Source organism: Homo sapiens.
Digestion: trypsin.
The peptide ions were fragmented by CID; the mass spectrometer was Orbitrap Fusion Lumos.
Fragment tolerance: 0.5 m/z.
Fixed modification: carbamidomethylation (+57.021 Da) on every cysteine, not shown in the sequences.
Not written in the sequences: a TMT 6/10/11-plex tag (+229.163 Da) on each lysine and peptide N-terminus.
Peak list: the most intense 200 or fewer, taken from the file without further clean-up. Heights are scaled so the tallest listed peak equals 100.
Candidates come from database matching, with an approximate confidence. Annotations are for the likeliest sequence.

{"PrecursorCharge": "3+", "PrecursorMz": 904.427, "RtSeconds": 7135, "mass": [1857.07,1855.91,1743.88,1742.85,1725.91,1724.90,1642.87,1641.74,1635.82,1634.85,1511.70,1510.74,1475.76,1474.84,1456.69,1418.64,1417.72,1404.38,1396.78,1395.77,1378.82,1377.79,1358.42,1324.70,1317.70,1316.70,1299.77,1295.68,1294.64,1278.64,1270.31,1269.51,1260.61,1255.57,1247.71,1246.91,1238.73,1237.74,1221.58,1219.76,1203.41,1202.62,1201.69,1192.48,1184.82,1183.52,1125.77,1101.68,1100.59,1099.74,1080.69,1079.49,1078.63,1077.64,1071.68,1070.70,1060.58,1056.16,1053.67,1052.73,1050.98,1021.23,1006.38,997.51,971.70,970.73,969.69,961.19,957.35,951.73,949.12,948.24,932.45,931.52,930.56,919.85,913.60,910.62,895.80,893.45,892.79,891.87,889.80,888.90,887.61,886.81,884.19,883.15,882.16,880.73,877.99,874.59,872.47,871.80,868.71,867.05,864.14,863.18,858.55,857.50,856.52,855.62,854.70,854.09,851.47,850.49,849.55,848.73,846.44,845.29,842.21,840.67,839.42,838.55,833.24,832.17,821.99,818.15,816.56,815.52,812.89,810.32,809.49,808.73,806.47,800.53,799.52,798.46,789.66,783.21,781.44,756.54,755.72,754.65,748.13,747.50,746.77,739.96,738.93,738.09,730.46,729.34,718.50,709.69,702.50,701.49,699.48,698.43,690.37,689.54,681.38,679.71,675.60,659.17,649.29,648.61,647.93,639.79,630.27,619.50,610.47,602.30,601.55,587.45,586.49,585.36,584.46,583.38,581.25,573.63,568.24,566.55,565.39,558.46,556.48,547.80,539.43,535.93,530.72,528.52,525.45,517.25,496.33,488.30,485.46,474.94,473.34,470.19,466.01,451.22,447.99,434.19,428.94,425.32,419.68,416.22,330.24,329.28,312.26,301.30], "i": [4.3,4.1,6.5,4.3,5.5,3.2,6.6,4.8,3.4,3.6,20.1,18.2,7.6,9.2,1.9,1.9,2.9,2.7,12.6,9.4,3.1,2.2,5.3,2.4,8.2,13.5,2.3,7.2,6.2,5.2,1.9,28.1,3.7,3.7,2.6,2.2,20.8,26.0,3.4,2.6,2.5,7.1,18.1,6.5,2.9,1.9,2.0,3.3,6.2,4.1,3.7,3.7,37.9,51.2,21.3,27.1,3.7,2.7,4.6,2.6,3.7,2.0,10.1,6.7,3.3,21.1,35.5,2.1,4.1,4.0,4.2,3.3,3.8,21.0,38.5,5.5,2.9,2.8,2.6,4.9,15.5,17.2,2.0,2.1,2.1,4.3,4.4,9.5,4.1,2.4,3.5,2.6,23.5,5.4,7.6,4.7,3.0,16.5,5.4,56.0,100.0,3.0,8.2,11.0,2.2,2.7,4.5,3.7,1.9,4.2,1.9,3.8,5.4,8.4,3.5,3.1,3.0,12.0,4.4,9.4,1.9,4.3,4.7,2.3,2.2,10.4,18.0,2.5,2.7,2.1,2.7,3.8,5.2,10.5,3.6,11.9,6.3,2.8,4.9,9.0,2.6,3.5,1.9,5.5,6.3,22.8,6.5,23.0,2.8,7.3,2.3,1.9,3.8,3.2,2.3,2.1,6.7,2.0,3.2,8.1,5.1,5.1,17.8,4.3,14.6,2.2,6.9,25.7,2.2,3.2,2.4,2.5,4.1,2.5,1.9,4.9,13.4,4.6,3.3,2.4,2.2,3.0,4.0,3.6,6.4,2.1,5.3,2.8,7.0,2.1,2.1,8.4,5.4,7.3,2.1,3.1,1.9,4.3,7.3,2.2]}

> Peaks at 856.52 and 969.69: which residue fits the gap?
The separation is 113.17, consistent with leucine or isoleucine (L/I) at residue mass 113.08.

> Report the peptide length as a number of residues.
The peptide has 23 residues.

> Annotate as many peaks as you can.
312.26 y2 +HR, 425.32 y3 +L, 496.33 y4 +A, 583.38 y5 +S, 698.43 y6 +D, 799.52 y7 +T, 856.52 y8 +G, 969.69 y9 +I, 1070.70 y10 +T, 1201.69 y11 +M, 601.55 y11^2+, 1316.70 y12 +D, 1417.72 y13 +T, 1474.84 y14 +G, 738.09 y14^2+, 1634.85 y15 +C, 818.15 y15^2+, 891.87 y16^2+ +F, 1006.38 y18^2+ +ND, 329.28 b1 +V, 473.34 b3 +GS, 586.49 b4 +I, 701.49 b5 +D, 815.52 b6 +N, 930.56 b7 +D, 1077.64 b8 +F, 539.43 b8^2+, 1237.74 b9 +C, 619.50 b9^2+, 1294.64 b10 +G, 1395.77 b11 +T, 1510.74 b12 +D, 1641.74 b13 +M, 1742.85 b14 +T, 1855.91 b15 +I, 1269.51 b22^2+, 565.39 y5-18, 781.44 y7-18, 838.55 y8-18, 863.18 b14-18^2+, 301.30 a1, 584.46 y5 13C, 587.45 b4 13C, 699.48 y6 13C, 702.50 b5 13C, 800.53 y7 13C, 816.56 b6 13C, 839.42 y8-18 13C, 857.50 y8 13C, 931.52 b7 13C, 970.73 y9 13C, 1071.68 y10 13C, 1078.63 b8 13C, 1202.62 y11 13C, 1238.73 b9 13C, 1317.70 y12 13C, 1418.64 y13 13C, 1475.76 y14 13C, 1511.70 b12 13C, 1635.82 y15 13C, 1857.07 b15 13C

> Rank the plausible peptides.
VGSIDNDFCGTDMTIGTDSALHR, 99%

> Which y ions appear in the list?
y2, y3, y4, y5, y6, y7, y8, y9, y10, y11, y12, y13, y14, y15, y16 and y18.

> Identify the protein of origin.
ATP-dependent 6-phosphofructokinase, liver type (PFKL, P17858), residues 162 to 184; number of other genes with the same peptide: 2.

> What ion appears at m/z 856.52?
m/z 856.52 is labelled y8, which refers to the last 8 residues (GTDSALHR), charge 1+.

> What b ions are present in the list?
b1, b3, b4, b5, b6, b7, b8, b9, b10, b11, b12, b13, b14, b15 and b22.